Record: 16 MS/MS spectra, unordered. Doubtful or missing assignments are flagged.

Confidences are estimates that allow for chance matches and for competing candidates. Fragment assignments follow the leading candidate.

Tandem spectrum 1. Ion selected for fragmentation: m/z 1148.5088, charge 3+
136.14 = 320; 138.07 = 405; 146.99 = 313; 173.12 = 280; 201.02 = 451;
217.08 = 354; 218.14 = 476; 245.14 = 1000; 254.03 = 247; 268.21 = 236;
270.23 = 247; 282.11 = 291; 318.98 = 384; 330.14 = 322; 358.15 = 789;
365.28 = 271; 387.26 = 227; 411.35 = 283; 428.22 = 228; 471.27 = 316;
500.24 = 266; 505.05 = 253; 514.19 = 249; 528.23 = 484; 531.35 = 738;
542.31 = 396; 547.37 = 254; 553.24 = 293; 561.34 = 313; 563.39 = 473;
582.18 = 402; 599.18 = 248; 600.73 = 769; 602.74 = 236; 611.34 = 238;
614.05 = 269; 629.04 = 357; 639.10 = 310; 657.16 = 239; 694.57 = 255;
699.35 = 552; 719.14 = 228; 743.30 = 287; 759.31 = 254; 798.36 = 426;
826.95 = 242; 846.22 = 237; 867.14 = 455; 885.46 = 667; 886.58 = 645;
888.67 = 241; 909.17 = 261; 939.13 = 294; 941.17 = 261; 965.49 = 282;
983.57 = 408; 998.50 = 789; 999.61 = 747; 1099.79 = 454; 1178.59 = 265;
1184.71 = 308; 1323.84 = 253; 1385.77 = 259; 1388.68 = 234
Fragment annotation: b2 at 245.14 | b3 at 358.15 | y10-H3PO4 at 998.50 | y5 at 531.35 | y9-H3PO4 at 885.46 | y7-H3PO4 at 699.35 | b5 at 528.23 | y2 at 218.14 | y8-H3PO4 at 798.36 | y9 at 983.57 | y3 at 318.98 | a2 at 217.08 | a3 at 330.14 | b4 at 471.27 | y1 at 146.99 | y12-H3PO4 at 1184.71 | y9-H2O at 965.49 | a5 or y10-H3PO4++ at 500.24 | y11-NH3 at 1178.59 | y5-NH3 at 514.19 | y15++ at 846.22
Proposed sequence: DELLGFTDQSFSPEDAES(+79.97)LSVLSVVS(+79.97)PDTAK
P(correct): 35%
Other candidates: DELLGFTDQSFS(+79.97)PEDAESLSVLSVVS(+79.97)PDTAK (prob. 35%); DELLGFTDQS(+79.97)FSPEDAESLSVLSVVS(+79.97)PDTAK (prob. 10%); DELLGFTDQSFSPEDAESLS(+79.97)VLSVVS(+79.97)PDTAK (prob. 10%)
The site of the modification is ambiguous.

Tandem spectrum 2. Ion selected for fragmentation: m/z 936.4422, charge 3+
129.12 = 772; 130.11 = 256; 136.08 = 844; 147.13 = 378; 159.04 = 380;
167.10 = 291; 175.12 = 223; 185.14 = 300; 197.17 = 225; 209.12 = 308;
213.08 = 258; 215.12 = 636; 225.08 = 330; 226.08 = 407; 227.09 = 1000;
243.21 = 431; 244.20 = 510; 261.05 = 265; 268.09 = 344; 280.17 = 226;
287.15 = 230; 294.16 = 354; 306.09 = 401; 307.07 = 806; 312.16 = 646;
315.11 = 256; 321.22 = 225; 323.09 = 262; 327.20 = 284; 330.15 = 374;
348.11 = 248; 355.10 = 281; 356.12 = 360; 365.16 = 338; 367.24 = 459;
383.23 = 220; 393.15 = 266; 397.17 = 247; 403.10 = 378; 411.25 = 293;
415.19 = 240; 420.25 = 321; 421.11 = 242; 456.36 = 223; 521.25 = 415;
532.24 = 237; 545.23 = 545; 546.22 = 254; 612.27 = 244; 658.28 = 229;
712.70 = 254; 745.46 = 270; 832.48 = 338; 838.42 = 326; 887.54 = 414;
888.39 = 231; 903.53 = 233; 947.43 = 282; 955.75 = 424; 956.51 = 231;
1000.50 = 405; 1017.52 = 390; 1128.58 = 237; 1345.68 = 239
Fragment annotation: no ion series assigned
Proposed sequence: no reliable match

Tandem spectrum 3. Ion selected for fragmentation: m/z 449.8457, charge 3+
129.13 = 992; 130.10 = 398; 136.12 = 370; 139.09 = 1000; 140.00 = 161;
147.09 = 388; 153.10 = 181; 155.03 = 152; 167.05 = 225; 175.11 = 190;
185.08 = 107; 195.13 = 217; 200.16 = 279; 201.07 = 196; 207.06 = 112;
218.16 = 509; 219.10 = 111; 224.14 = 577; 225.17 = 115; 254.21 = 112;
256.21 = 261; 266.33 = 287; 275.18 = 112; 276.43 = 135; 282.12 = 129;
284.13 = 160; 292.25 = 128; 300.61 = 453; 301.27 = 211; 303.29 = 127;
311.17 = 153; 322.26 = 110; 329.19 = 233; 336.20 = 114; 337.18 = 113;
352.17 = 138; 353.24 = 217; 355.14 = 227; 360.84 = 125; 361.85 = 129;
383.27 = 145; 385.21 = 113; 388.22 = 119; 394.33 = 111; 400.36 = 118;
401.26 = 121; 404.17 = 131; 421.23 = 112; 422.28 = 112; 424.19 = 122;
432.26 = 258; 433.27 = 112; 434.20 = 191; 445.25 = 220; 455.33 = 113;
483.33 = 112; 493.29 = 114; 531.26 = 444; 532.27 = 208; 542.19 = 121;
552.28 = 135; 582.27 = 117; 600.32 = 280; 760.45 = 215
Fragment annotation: y1-H2O at 129.13 | b3-H3PO4 at 224.14 | y2 at 218.16 | y6-H3PO4++ at 300.61 | y5 at 531.26 | y1 at 147.09 | y2-H2O at 200.16 | b2-H3PO4 at 167.05 | y5 isotope at 532.27 | y4 at 434.20 | b11-H3PO4++ or b6-H3PO4 at 552.28 | b5-H3PO4 at 424.19
Proposed sequence: S(+79.97)PGEAKS(+79.97)PSEAK
P(correct): 99%

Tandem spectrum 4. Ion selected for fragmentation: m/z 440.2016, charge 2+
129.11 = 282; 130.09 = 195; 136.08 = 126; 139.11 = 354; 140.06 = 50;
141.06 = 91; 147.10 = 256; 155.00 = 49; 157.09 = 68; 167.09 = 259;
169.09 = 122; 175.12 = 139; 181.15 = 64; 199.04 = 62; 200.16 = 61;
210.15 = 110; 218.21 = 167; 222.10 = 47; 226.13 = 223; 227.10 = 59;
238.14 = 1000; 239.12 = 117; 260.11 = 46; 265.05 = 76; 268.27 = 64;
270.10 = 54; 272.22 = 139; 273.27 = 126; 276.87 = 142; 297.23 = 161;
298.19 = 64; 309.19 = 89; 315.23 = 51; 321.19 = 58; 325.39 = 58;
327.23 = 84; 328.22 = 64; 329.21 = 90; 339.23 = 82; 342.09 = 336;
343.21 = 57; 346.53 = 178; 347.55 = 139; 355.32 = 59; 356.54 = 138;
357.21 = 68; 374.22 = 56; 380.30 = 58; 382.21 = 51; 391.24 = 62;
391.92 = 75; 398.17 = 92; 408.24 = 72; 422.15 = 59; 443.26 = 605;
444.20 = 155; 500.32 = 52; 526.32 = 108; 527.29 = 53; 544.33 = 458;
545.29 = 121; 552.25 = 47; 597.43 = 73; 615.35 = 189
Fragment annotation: no ion series assigned
Proposed sequence: unknown

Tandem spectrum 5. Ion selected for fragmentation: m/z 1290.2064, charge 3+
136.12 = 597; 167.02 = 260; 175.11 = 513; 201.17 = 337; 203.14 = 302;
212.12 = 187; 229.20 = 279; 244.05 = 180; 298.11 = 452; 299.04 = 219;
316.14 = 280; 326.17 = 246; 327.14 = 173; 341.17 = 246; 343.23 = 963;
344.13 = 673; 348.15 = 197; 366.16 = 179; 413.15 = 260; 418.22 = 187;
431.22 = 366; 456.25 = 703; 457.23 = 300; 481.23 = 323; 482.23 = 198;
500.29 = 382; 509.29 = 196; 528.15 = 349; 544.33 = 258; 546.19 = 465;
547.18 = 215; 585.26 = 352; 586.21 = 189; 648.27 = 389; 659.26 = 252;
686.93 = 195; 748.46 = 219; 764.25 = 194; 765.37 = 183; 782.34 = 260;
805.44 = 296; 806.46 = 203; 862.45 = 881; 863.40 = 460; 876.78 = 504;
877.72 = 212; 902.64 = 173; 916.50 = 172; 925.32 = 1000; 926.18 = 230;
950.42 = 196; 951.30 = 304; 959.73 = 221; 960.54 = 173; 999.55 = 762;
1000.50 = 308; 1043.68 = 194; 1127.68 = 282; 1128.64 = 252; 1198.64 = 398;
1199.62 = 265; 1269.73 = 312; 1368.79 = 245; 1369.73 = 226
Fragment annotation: y3 at 343.23 | y8 at 862.45 | y9 at 999.55 | y4 at 456.25 | immonium Y at 136.12 | y1 at 175.11 | y18++ at 876.78 | b5 at 546.19 | y8 isotope at 863.40 | y11 at 1198.64 | y9++ at 500.29 | b4 at 431.22 | y5 at 585.26 | y12 at 1269.73 | y9 isotope at 1000.50 | b2 at 203.14 | y7 at 805.44 | y10 at 1127.68 | b3 at 316.14 | y11 isotope at 1199.62 | b4-H2O at 413.15 | b6 at 659.26 | y10 isotope at 1128.64 | y3-NH3 at 326.17 | y13 at 1368.79 | y13 isotope at 1369.73 | y20-H3PO4++ or y19++ at 959.73 | y6 at 748.46 | b5 isotope at 547.18 | b9++ at 509.29 | y22-H3PO4++ at 1043.68
Proposed sequence: DSLDDLFPNEDEQS(+79.97)PAPS(+79.97)PGGGDVAAQHGGYEIPAR
P(correct): 99%

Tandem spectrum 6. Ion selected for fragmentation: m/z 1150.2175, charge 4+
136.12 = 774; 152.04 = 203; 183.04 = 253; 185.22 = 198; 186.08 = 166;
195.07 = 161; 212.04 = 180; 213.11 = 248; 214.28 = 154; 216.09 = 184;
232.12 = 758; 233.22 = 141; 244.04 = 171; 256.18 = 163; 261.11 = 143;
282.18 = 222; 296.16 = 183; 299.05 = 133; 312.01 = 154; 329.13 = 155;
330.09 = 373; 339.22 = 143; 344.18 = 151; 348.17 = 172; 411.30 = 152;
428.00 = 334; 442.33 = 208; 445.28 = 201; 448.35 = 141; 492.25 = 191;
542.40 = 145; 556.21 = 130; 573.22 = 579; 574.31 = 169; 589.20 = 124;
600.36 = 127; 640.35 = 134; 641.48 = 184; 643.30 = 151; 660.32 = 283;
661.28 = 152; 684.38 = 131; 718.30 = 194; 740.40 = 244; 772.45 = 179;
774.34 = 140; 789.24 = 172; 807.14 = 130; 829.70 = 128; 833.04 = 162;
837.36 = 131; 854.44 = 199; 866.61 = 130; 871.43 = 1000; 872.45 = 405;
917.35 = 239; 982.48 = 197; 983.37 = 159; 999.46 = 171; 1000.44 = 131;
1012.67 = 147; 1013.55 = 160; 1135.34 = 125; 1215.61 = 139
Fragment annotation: no ion series assigned
Proposed sequence: unidentified

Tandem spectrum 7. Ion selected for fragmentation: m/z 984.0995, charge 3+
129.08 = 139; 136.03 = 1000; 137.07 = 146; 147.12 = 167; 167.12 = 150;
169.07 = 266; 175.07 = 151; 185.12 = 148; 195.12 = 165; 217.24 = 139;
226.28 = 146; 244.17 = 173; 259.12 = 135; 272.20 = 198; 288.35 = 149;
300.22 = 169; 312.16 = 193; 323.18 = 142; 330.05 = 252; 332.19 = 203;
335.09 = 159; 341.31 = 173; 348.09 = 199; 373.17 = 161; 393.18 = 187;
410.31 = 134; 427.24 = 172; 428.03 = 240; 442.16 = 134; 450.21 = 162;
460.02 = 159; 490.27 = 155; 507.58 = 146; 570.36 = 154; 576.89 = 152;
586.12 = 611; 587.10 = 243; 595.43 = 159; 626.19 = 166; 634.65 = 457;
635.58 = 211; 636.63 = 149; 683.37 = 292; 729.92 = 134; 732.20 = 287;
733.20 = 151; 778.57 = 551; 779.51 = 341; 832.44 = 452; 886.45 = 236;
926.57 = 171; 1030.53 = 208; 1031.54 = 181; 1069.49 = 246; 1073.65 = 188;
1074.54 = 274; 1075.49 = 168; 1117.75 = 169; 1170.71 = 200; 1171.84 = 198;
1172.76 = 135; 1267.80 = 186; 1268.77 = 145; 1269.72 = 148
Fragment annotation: no ion series assigned
Proposed sequence: no reliable match

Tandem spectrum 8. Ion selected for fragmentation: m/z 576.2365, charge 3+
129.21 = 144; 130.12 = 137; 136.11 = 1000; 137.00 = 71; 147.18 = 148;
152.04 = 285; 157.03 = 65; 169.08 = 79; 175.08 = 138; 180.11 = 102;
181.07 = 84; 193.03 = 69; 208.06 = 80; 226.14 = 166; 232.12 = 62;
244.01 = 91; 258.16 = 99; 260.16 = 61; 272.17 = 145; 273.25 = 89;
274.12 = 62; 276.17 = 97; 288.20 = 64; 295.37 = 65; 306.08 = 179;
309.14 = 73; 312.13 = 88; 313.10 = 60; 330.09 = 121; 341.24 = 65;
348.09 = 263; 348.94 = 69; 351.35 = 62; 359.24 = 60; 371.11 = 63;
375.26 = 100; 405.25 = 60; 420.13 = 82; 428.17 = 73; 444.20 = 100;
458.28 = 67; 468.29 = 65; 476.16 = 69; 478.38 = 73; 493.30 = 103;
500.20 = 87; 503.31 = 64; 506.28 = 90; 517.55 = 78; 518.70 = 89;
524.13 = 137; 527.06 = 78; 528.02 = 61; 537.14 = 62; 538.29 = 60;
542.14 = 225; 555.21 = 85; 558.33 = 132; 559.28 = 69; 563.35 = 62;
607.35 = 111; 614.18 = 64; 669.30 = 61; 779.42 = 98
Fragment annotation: b3-H2O at 348.09 | y1 at 147.18 | y5 at 607.35 | b5-H3PO4 at 493.30 | y3 at 375.26 | y2-H2O at 258.16 | y7 at 779.42 | y2 at 276.17 | y4 at 506.28
Proposed sequence: S(+79.97)PTPQNQDGDTMVEK
P(correct): 65%
Other candidates: SPT(+79.97)PQNQDGDTMVEK (prob. 30%)
The site of the modification is ambiguous.

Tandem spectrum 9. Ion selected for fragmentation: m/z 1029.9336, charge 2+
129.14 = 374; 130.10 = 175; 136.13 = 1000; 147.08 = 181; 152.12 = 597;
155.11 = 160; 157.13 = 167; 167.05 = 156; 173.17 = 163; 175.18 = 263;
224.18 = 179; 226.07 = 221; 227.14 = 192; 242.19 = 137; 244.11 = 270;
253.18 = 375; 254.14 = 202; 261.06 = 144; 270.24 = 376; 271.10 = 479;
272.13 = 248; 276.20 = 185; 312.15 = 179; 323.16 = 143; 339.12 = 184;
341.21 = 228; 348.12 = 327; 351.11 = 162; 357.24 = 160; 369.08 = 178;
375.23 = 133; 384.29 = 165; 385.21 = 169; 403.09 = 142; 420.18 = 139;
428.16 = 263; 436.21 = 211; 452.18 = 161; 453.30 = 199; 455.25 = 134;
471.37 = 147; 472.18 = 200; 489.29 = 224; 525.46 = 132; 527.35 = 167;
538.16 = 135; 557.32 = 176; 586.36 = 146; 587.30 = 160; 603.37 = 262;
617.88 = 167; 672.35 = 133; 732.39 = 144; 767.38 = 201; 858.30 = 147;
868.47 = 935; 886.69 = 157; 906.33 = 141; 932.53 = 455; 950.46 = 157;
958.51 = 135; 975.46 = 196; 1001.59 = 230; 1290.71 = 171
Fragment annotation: b3-H3PO4 at 271.10 | y1-H2O at 129.14 | y2-NH3 at 244.11 | y5 at 603.37 | a3 at 341.21 | y4 at 489.29 | y4-NH3 at 472.18 | y8 at 975.46 | y1 at 147.08 | b3 at 369.08 | y11 at 1290.71 | b4-H3PO4 at 384.29 | b3-H2O at 351.11 | y3-H2O at 357.24 | b5-H3PO4 or y4-H2O at 471.37 | y5-NH3 at 586.36 | y6 at 732.39 | y2 at 261.06 | y8-NH3 at 958.51 | y3 at 375.23
Proposed sequence: NSS(+79.97)LSSLSDIDQENNNNK
P(correct): 50%
Other candidates: NS(+79.97)SLSSLSDIDQENNNNK (prob. 30%); NSSLSSLS(+79.97)DIDQENNNNK (prob. 5%); NSSLS(+79.97)SLSDIDQENNNNK (prob. 5%)
The site of the modification is ambiguous.

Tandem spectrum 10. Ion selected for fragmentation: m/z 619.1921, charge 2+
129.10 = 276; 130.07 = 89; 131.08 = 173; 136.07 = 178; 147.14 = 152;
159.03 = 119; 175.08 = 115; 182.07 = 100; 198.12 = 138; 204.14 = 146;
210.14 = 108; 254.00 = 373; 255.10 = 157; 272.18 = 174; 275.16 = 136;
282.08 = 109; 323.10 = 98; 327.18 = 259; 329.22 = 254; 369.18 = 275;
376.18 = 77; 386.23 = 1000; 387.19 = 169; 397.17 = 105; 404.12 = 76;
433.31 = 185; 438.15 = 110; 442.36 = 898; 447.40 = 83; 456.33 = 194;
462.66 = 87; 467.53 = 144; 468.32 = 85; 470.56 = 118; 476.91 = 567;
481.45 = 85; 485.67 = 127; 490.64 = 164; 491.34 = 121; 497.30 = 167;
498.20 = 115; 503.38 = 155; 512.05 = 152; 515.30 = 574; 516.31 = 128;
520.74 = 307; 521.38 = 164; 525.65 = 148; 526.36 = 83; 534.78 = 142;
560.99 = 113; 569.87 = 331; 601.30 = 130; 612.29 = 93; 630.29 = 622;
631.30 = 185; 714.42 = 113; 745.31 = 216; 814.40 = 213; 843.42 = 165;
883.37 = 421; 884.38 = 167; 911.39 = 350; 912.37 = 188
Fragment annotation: y4 at 386.23 | y6 at 630.29 | y5 at 515.30 | prec-H3PO4++ at 569.87 | y4-NH3 at 369.18 | y3 at 329.22 | y7 at 745.31 | y8-H3PO4 at 814.40 | y8 at 912.37 | y6 isotope at 631.30 | y2 at 272.18 | a2 at 131.08 | y4 isotope at 387.19 | y5-H2O at 497.30 | y5 isotope at 516.31 | b2 at 159.03 | y1 at 175.08 | y6-H2O at 612.29
Proposed sequence: ASS(+79.97)S(+79.97)DDEGGPR
P(correct): 90%
Other candidates: AS(+79.97)SS(+79.97)DDEGGPR (prob. 5%)
The site of the modification is ambiguous.

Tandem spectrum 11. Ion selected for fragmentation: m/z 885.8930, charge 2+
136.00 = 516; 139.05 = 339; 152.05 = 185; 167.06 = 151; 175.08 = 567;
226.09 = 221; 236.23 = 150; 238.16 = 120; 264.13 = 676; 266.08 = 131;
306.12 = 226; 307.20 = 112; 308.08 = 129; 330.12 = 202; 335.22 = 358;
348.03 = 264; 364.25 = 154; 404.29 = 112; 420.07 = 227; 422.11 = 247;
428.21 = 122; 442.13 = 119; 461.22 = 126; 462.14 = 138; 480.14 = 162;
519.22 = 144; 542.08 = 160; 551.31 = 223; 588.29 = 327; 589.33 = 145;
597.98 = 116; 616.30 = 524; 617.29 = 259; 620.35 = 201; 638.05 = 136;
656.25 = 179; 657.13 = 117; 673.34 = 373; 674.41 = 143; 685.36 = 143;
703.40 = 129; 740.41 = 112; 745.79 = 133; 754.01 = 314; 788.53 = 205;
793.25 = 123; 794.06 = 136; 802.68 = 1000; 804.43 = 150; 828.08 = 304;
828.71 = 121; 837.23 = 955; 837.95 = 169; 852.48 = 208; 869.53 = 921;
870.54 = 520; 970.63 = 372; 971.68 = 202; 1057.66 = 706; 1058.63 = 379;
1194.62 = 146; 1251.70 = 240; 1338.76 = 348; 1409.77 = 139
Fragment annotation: y16++ at 802.68 | prec-H3PO4++ at 837.23 | y8 at 869.53 | y10 at 1057.66 | b3-H3PO4 at 264.13 | y1 at 175.08 | y5 or b7-H3PO4 at 616.30 | y8 isotope at 870.54 | y10 isotope at 1058.63 | y6 at 673.34 | y9 at 970.63 | b4-H3PO4 at 335.22 | y13 at 1338.76 | y15++ at 754.01 | b5-H3PO4 at 422.11 | y12 at 1251.70 | y8-NH3 at 852.48 | y9 isotope at 971.68 | b2-H3PO4 at 167.06 | b9-H3PO4 at 804.43 | y11 at 1194.62 | y4 at 519.22 | y6 isotope at 674.41 | y14 at 1409.77 | b8-H3PO4 at 703.40 | y11++ at 597.98
Proposed sequence: S(+79.97)PPASGHSTPVGPTQDR
P(correct): 98%

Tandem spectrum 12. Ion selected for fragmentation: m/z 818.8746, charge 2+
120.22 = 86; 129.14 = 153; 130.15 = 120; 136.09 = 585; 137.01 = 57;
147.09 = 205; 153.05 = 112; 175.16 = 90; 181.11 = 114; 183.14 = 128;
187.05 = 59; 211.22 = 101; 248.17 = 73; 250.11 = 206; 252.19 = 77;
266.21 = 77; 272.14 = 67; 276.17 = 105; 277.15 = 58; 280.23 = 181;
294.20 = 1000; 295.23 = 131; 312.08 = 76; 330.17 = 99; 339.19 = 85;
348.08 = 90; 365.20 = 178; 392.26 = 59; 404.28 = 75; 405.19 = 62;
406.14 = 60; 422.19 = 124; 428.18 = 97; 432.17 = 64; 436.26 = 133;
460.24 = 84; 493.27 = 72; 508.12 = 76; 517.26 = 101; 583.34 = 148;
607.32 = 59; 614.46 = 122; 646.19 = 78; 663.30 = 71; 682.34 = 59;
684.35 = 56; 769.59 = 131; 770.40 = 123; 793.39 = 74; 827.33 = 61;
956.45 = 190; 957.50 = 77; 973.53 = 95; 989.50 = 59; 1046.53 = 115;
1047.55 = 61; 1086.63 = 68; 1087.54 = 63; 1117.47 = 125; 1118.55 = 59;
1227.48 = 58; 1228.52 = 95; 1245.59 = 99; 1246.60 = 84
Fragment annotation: y2 or b3-H3PO4 at 294.20 | immonium Y at 136.09 | y1 at 147.09 | b10-H3PO4 at 956.45 | y3 at 365.20 | y1-H2O at 129.14 | y5 at 583.34 | y4 at 436.26 | y11 at 1117.47 | b4-H3PO4 at 422.19 | y12-H2O++ at 614.46 | y10 at 1046.53 | b2-H3PO4 at 181.11 | y2-H2O at 276.17 | y12 or b13-H3PO4 at 1245.59 | y12-NH3 at 1228.52 | immonium F at 120.22 | b10-H3PO4 isotope at 957.50 | b5-H3PO4 at 493.27 | y10 isotope at 1047.55 | b9-H3PO4 at 827.33 | y9 at 989.50 | b7-H3PO4 at 607.32 | y11 isotope at 1118.55 | b3 at 392.26
Proposed sequence: T(+79.97)PIQAGGYGEFAAFK
P(correct): 99%

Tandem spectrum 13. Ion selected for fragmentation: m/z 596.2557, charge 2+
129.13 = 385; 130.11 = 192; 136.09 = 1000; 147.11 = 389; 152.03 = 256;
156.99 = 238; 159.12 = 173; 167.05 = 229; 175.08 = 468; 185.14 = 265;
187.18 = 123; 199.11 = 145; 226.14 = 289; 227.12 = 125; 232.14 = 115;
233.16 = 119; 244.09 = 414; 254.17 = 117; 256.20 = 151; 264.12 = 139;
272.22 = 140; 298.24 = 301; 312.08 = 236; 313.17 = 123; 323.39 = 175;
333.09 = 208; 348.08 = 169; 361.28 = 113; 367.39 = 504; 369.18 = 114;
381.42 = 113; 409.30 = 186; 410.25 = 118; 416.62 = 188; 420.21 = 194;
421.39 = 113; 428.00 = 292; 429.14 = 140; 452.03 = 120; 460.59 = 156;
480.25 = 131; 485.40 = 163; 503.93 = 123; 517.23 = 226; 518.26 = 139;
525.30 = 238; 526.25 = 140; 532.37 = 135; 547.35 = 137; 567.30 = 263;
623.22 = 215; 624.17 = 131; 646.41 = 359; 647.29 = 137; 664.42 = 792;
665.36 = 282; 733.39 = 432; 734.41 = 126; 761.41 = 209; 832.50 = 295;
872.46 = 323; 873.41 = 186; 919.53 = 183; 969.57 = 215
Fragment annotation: y6 at 664.42 | y7-H3PO4++ at 367.39 | y1 or b2 at 175.08 | y7-H3PO4 at 733.39 | b3-H2O at 244.09 | a2 at 147.11 | y8-H3PO4 at 832.50 | y6 isotope at 665.36 | y5 at 567.30 | b2-H2O or y1-H2O at 156.99 | a4 or y6++ at 333.09 | y3 at 409.30 | y9-H3PO4 or b10-H3PO4 at 919.53 | prec-H3PO4++ at 547.35 | y4 at 480.25 | y7-H3PO4 isotope at 734.41 | b4 at 361.28
Proposed sequence: SSSVS(+79.97)PSASFR
P(correct): 98%

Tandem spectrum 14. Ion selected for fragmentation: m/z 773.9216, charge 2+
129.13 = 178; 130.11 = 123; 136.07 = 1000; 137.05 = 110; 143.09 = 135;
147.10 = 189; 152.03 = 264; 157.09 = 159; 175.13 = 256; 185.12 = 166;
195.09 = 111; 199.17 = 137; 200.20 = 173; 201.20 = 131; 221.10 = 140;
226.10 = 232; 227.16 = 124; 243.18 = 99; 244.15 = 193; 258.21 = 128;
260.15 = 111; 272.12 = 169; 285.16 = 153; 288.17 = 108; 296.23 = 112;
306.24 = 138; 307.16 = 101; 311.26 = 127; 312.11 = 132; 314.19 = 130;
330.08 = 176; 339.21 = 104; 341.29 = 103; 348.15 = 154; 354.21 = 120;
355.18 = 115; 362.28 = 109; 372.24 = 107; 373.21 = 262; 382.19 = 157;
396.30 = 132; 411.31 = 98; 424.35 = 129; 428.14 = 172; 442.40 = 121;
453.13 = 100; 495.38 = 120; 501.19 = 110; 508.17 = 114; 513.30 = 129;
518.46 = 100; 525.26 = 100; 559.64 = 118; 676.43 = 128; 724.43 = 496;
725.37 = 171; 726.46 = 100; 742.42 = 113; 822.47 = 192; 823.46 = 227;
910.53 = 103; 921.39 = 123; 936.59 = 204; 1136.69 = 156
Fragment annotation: y7-H3PO4 at 724.43 | y3 at 373.21 | y1 at 175.13 | y8-H3PO4 at 823.46 | y9-H3PO4 at 936.59 | y7 or b9 at 822.47 | b3 at 200.20 | y1-H2O at 157.09 | b5-H2O at 382.19 | y11-H3PO4 at 1136.69 | a4 at 285.16 | b2 at 143.09 | b6 at 513.30 | y2-H2O at 258.21 | y8 at 921.39 | b6-H2O at 495.38 | a5 at 372.24
Proposed sequence: AAGISLIVPGKS(+79.97)PTR
P(correct): 65%
Other candidates: AAGISLIVPGKSPT(+79.97)R (prob. 35%)
The site of the modification is ambiguous.

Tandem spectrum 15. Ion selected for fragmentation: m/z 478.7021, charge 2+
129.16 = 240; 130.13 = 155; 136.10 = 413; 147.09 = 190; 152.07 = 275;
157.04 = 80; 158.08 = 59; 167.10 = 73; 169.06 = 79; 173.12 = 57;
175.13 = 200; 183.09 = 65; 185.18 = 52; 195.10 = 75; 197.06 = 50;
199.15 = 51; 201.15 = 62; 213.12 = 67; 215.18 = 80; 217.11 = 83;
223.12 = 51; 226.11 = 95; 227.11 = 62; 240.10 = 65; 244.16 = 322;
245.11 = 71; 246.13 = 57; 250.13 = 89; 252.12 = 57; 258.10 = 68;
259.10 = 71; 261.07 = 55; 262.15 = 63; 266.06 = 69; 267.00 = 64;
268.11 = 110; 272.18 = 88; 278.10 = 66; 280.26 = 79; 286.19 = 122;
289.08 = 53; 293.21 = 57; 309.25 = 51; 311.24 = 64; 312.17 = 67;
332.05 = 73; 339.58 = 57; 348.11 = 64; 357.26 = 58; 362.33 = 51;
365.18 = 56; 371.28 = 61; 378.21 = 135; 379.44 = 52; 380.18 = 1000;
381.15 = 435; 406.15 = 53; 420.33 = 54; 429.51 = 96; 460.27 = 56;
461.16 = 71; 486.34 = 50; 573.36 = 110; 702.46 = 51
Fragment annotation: no ion series assigned
Proposed sequence: no reliable match

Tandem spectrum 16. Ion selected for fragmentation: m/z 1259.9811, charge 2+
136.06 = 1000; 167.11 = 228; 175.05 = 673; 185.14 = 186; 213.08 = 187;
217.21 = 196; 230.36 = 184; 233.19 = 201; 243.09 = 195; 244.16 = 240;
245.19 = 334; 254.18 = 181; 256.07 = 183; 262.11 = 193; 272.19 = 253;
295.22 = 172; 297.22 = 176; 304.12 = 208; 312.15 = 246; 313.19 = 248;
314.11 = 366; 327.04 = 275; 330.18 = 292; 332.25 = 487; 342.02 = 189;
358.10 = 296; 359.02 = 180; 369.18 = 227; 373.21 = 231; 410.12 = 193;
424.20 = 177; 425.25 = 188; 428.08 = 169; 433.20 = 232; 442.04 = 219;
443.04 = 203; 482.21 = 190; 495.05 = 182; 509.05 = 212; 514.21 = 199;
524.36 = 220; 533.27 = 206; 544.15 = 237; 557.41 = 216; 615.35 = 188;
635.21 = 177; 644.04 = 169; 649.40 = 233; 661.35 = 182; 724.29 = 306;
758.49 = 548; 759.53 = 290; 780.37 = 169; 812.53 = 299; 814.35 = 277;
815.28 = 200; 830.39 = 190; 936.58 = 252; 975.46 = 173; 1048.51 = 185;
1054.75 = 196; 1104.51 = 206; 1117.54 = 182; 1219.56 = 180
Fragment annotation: no ion series assigned
Proposed sequence: not identified

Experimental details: The sample analysed here came from Mus musculus. Instrument | Orbitrap Fusion Lumos. MS2 resolution: low (0.5 m/z tolerance).